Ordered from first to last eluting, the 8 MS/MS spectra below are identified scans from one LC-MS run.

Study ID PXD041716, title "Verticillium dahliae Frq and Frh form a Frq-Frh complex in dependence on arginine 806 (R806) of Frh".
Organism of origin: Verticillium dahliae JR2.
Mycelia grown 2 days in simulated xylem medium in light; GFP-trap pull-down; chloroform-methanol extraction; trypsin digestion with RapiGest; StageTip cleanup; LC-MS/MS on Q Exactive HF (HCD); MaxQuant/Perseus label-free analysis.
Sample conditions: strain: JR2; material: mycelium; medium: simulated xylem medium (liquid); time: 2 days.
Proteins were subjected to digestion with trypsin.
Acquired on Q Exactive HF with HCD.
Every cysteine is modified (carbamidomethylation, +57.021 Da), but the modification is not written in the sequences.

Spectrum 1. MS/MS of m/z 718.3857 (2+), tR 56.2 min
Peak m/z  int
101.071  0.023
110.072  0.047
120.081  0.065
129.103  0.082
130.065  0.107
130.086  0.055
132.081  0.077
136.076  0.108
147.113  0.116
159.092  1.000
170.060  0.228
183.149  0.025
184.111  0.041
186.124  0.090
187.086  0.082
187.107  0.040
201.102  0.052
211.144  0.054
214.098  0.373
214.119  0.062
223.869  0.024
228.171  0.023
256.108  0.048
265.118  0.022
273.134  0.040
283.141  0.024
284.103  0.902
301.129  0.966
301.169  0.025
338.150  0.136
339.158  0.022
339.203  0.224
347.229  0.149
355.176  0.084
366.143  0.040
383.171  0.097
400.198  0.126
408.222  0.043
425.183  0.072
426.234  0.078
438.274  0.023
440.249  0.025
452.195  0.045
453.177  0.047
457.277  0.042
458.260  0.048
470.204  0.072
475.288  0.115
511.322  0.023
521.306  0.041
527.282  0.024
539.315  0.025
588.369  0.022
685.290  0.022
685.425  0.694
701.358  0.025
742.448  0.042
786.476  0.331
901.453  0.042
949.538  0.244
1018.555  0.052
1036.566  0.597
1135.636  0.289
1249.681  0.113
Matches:
1. WNVSYTPLQSLK, probability 0.99
Bond coverage: 10 of 11
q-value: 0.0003
Precursor neutral mass: 1434.757 Da
Peak identities:
imm Q 101.071
y1-H2O 129.103
y1-NH3 130.086
imm Y 136.076
y1 147.113
imm W 159.092
internal-PL-CO 183.149
internal-NV-CO 186.124
internal-VS 187.107
internal-PL 211.144
internal-NV 214.119
internal-YT 265.118
a2 273.134
b2-NH3 284.103
b2 301.129
internal-PLQ 339.203
y3 347.229
b3-NH3 383.171
b3 400.198
internal-PLQS 426.234
internal-TPLQ 440.249
y4-H2O 457.277
y4-NH3 458.260
b4-NH3 470.204
y4 475.288
internal-PLQSL 539.315
y5 588.369
y6 685.425
y7 786.476
y8 949.538
y9-H2O 1018.555
y9 1036.566
y10 1135.636
y11 1249.681

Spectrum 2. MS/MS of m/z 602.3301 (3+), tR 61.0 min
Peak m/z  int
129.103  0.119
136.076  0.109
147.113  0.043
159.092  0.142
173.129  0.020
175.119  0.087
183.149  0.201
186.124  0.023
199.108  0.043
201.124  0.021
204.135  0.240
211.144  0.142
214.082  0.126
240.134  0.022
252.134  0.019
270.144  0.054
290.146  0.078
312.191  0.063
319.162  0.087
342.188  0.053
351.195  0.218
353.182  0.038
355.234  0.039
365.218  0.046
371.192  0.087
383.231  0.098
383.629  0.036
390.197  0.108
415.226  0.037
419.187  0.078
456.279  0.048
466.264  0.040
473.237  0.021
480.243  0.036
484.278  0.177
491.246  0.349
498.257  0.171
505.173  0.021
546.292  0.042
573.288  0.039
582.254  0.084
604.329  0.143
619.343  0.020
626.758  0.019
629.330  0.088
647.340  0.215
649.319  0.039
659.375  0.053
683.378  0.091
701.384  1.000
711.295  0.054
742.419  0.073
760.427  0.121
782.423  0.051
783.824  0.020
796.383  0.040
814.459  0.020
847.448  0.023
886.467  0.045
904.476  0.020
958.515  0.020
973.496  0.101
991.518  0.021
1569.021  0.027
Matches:
1. TPTAIYLSGSIPLTADGK, probability 0.95
Bond coverage: 15 of 17
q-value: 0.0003
Precursor neutral mass: 1803.968 Da
Peak identities:
y1-H2O 129.103
imm Y 136.076
y1 147.113
internal-LS-CO 173.129
internal-IP-CO 183.149
y2-H2O 186.124
b2 199.108
internal-LS 201.124
y2 204.135
internal-IP 211.144
internal-PTA-H2O 252.134
internal-PTA 270.144
internal-PLT 312.191
y3 319.162
y7-H2O²⁺ 342.188
y7²⁺ 351.195
b4-H2O 353.182
b4 371.192
internal-PTAI 383.231
y4 390.197
a5 456.279
b5-H2O 466.264
y5-H2O 473.237
b5 484.278
y5 491.246
internal-PLTAD 498.257
internal-PTAIY 546.292
y6 604.329
a6 619.343
b6-H2O 629.330
b6 647.340
internal-PTAIYL 659.375
y7-H2O 683.378
y7 701.384
b7-H2O 742.419
b7 760.427
y8 814.459
b8 847.448
b9-H2O 886.467
b9 904.476
y10 958.515
b10-H2O 973.496
b10 991.518

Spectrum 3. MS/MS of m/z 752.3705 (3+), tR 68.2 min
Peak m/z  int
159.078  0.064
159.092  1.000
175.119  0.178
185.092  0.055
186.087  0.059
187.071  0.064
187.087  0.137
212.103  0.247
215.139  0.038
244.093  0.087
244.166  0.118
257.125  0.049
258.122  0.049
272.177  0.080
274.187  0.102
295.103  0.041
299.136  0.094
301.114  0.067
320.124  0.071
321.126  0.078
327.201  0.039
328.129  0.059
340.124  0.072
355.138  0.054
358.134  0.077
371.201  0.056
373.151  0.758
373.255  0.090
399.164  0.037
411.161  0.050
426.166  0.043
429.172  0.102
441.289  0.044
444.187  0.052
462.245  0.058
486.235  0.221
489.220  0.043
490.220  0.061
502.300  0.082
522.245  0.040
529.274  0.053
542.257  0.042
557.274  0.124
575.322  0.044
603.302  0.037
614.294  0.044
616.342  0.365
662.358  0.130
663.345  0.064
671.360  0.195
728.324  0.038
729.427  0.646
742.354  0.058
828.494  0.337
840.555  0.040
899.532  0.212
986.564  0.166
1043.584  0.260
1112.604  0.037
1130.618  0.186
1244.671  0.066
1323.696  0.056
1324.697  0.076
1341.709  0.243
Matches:
1. DAWIAGGAGDPNSGSAVLNEVVR, probability 0.99
Bond coverage: 19 of 22
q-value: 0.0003
Precursor neutral mass: 2254.090 Da
Peak identities:
a2 159.078
imm W 159.092
y1 175.119
internal-AGG 186.087
b2 187.071
internal-PN 212.103
internal-NE 244.093
internal-AGGA 257.125
internal-AW 258.122
y2 274.187
internal-PNS 299.136
internal-GAGD 301.114
internal-VLN 327.201
b3-H2O 355.138
b3 373.151
y3 373.255
b4 486.235
y4 502.300
a5 529.274
b5 557.274
b6 614.294
y5 616.342
y13-H2O²⁺ 662.358
y13²⁺ 671.360
y6 729.427
b8 742.354
y7 828.494
y8 899.532
y9 986.564
y10 1043.584
y11-H2O 1112.604
y11 1130.618
y12 1244.671
y13-H2O 1323.696
y13-NH3 1324.697
y13 1341.709

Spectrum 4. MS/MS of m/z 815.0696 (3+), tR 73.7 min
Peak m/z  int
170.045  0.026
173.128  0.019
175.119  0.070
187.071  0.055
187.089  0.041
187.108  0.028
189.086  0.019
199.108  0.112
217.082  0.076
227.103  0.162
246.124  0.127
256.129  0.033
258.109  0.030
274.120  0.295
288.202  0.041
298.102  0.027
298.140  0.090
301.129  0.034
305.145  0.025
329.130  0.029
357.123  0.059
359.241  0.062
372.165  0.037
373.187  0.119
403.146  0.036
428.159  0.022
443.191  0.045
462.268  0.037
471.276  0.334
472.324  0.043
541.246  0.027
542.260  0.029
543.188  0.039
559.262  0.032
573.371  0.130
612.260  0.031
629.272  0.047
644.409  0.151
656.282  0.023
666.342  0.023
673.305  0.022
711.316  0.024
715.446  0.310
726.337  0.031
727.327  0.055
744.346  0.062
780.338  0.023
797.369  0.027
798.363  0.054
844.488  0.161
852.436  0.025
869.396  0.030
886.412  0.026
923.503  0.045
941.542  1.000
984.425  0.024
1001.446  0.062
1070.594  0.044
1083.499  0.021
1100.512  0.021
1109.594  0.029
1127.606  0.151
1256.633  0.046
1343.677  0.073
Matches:
1. SWVWNAAADVSEGEPEAATLAIR, probability 0.99
Bond coverage: 20 of 22
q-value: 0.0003
Precursor neutral mass: 2442.187 Da
Peak identities:
y1 175.119
internal-AD 187.071
internal-VS 187.108
internal-SE-CO 189.086
internal-EP-CO 199.108
internal-SE 217.082
internal-EP 227.103
a2 246.124
internal-AAD 258.109
b2 274.120
y2 288.202
internal-PEA 298.140
internal-WN 301.129
y3 359.241
internal-WNA 372.165
b3 373.187
internal-SEGE 403.146
y9-H2O²⁺ 462.268
y9²⁺ 471.276
y4 472.324
b4 559.262
y5 573.371
y6 644.409
b5-NH3 656.282
b5 673.305
y7 715.446
b6-H2O 726.337
b6-NH3 727.327
b6 744.346
b7-H2O 797.369
b7-NH3 798.363
y8 844.488
b8-NH3 869.396
b8 886.412
y9 941.542
b9-NH3 984.425
b9 1001.446
y10 1070.594
b10-NH3 1083.499
b10 1100.512
y11-H2O 1109.594
y11 1127.606
y12 1256.633
y13 1343.677

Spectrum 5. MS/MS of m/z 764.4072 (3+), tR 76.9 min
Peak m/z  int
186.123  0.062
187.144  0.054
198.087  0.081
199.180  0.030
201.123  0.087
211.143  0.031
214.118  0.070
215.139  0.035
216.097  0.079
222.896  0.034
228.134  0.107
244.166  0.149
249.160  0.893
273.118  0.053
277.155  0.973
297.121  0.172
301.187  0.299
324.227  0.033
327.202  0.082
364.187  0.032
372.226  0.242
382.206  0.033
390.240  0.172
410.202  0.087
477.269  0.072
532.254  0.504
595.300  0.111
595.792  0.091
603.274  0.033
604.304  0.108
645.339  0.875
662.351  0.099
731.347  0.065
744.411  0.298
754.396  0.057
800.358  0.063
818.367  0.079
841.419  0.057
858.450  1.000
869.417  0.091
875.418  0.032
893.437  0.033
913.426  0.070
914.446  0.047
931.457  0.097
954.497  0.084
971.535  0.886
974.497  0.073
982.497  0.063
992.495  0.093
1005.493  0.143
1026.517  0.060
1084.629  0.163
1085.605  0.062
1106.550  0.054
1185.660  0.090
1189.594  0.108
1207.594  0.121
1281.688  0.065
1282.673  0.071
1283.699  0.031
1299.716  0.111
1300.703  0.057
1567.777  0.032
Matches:
1. IYLSGGASSGVNTLLNVICAGPK, probability 0.99
Bond coverage: 16 of 22
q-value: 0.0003
Precursor neutral mass: 2290.200 Da
Peak identities:
internal-VN-CO 186.123
internal-TL-CO 187.144
internal-NT-H2O 198.087
internal-LS 201.123
internal-VN 214.118
internal-TL 215.139
internal-NT 216.097
internal-LN 228.134
y2 244.166
a2 249.160
internal-SGGA 273.118
b2 277.155
y3 301.187
internal-LNV 327.202
internal-YLS 364.187
y4 372.226
b3 390.240
b4 477.269
y5 532.254
y6 645.339
b7 662.351
y7 744.411
y8-NH3 841.419
y8 858.450
b10-H2O 875.418
b10 893.437
y9 971.535
b11-H2O 974.497
b11 992.495
y10 1084.629
b12 1106.550
y11 1185.660
b13-H2O 1189.594
b13 1207.594
y12-H2O 1281.688
y12-NH3 1282.673
y12 1299.716

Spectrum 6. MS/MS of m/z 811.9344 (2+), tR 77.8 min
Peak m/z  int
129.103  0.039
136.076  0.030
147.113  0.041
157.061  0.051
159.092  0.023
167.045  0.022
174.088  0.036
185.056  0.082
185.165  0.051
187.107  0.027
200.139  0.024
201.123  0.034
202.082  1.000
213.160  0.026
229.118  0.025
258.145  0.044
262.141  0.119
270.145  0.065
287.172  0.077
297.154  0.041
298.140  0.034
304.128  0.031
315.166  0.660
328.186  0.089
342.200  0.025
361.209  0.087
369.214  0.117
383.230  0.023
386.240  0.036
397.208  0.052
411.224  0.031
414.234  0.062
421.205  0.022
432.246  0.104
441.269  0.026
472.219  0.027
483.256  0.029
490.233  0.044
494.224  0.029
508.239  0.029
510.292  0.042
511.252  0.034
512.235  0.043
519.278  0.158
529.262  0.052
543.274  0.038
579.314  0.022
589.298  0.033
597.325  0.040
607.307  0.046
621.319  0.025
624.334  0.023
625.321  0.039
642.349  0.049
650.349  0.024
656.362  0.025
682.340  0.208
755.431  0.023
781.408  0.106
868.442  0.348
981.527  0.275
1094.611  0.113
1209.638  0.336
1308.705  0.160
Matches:
1. SNLVDLLSVYSAVDK, probability 0.99
Bond coverage: 13 of 14
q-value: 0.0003
Precursor neutral mass: 1621.854 Da
Peak identities:
y1-H2O 129.103
imm Y 136.076
y1 147.113
a2 174.088
b2-NH3 185.056
internal-LV-CO 185.165
internal-SV 187.107
internal-LS 201.123
b2 202.082
internal-LV 213.160
internal-DL 229.118
internal-SAV 258.145
y2 262.141
a3 287.172
b3-H2O 297.154
b3-NH3 298.140
b3 315.166
internal-LVD 328.186
internal-DLL 342.200
y3 361.209
a4 386.240
b4-NH3 397.208
b4 414.234
internal-VYSA 421.205
y4 432.246
internal-LVDL 441.269
b5-H2O 511.252
b5-NH3 512.235
y5 519.278
b5 529.262
b6-H2O 624.334
b6-NH3 625.321
b6 642.349
y6 682.340
b7 755.431
y7 781.408
y8 868.442
y9 981.527
y10 1094.611
y11 1209.638
y12 1308.705

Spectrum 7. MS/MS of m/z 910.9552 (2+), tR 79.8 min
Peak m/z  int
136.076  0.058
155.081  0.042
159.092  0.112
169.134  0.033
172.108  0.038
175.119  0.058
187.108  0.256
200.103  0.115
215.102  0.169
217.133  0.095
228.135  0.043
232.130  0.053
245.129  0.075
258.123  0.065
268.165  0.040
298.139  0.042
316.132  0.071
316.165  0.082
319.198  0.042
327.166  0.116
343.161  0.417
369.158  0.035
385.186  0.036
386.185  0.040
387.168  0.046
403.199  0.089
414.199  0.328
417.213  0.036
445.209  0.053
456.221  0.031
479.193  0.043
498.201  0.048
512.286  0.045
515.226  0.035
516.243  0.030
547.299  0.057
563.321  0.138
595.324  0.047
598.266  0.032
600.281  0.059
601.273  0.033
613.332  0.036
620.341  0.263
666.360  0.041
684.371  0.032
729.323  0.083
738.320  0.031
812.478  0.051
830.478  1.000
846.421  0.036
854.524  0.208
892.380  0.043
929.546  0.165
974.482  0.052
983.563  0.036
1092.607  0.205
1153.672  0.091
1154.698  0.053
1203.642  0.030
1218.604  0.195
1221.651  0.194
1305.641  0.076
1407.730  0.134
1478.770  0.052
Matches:
1. DVQAWEYVPLGPFTAK, probability 0.90
Bond coverage: 10 of 15
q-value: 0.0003
Precursor neutral mass: 1819.896 Da
Peak identities:
imm Y 136.076
internal-GP 155.081
imm W 159.092
internal-QA-CO 172.108
a2 187.108
internal-QA 200.103
b2 215.102
internal-PF-CO 217.133
internal-VQ 228.135
internal-PF 245.129
internal-AW 258.123
internal-PLG 268.165
y3 319.198
b3 343.161
internal-AWE-H2O 369.158
internal-QAW 386.185
internal-AWE 387.168
internal-GPFT 403.199
b4 414.199
internal-PFTA 417.213
internal-WEY 479.193
internal-PLGPF 512.286
internal-QAWE 515.226
y5 563.321
b5 600.281
internal-PLGPFT 613.332
y6 620.341
b6 729.323
y8 830.478
b7 892.380
y9 929.546
y10 1092.607
y11-H2O 1203.642
y11 1221.651
y12 1407.730
y13 1478.770

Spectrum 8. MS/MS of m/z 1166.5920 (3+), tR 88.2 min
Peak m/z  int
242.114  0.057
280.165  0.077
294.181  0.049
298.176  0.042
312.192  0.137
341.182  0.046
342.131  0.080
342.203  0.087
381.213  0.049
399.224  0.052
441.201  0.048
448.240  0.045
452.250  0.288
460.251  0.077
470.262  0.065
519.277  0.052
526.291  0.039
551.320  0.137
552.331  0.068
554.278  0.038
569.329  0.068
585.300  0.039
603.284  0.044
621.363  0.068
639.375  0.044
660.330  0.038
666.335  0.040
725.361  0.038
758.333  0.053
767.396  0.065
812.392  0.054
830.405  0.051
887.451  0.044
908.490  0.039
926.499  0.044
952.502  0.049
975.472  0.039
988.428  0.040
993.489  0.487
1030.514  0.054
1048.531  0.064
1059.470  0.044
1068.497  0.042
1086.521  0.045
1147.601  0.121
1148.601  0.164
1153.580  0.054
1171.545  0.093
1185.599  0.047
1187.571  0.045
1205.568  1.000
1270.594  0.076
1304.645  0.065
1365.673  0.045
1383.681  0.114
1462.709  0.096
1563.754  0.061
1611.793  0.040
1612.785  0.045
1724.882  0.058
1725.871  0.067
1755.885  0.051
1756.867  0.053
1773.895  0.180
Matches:
1. DIIPTVTWGTSPEDVIPITGTVPDPETFATEAK, probability 0.90
Bond coverage: 13 of 32
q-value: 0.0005
Precursor neutral mass: 3496.754 Da
Peak identities:
internal-PTV-H2O 280.165
internal-IPT-H2O 294.181
internal-PTV 298.176
internal-IPT 312.192
internal-PED 342.131
b3 342.203
internal-PTVT 399.224
internal-PEDV 441.201
y4 448.240
internal-PITGT 470.262
y5 519.277
internal-PITGTV 569.329
internal-PTVTW 585.300
y11²⁺ 603.284
b6-H2O 621.363
b6 639.375
y7 767.396
y16-NH3²⁺ 830.405
y17²⁺ 887.451
b8-H2O 908.490
b8 926.499
y9-H2O 975.472
y9 993.489
b11-H2O 1153.580
y11 1205.568
y12 1304.645
y14 1462.709
y15 1563.754
b15 1611.793
b15 isotope 1612.785
b16 1724.882
b16 isotope 1725.871
y17-H2O 1755.885
y17-NH3 1756.867
y17 1773.895